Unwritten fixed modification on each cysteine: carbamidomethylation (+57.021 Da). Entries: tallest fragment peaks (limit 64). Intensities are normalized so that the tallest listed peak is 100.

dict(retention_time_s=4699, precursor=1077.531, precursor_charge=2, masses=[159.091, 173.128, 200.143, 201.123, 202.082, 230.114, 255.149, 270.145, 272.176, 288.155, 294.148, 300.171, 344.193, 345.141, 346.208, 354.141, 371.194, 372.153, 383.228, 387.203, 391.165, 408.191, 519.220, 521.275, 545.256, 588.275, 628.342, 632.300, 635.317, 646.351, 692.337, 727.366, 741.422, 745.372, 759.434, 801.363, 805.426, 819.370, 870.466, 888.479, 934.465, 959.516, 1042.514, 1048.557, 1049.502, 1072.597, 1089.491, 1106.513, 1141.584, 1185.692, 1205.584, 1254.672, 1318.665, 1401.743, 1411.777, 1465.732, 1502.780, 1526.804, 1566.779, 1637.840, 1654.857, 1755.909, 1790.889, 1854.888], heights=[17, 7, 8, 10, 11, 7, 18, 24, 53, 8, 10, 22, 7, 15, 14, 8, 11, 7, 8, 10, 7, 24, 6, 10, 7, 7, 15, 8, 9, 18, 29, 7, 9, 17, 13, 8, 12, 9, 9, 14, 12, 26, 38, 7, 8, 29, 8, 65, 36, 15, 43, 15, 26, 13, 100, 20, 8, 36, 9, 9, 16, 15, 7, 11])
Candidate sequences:
#1 WLSNSTFIVGDELGNLNM[+15.9949]K - confident, 99%
Modified residues: oxidation on M18
Formula: C95H148N24O31S
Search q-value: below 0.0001
Species: Entamoeba histolytica
Neutral mass: 2153.047 Da
Labelled peaks:
- Imm-W, 159.091
- a2, 272.176
- y2, 294.148
- b2, 300.171
- y3-CH4SO, 344.193
- b3, 387.203
- y3-NH3, 391.165
- y3, 408.191
- y4, 521.275
- b5, 588.275
- y6-CH4SO, 628.342
- y5, 635.317
- y6, 692.337
- y7-CH4SO, 741.422
- y7, 805.426
- b7-NH3, 819.370
- y8-CH4SO, 870.466
- y8, 934.465
- y10-CH4SO, 1042.514
- y9, 1049.502
- y10-NH3, 1089.491
- y10, 1106.513
- y11-CH4SO, 1141.584
- y11, 1205.584
- y12-CH4SO, 1254.672
- y12, 1318.665
- y13-CH4SO, 1401.743
- y13, 1465.732
- y14-CH4SO, 1502.780
- y14, 1566.779
- y17-CH4SO, 1790.889
- y17, 1854.888

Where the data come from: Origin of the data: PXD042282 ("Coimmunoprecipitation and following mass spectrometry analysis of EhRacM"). Derived from Entamoeba histolytica HM-1:IMSS. The sample: strain: HM-1:IMSS; material: trophozoites; genotype: HA-EhRacM overexpression; treatment: DSP crosslinking; medium: BIS medium; extract: anti-HA co-immunoprecipitation eluate. Proteolytic enzyme: trypsin. The instrument in this experiment was Orbitrap Fusion Lumos.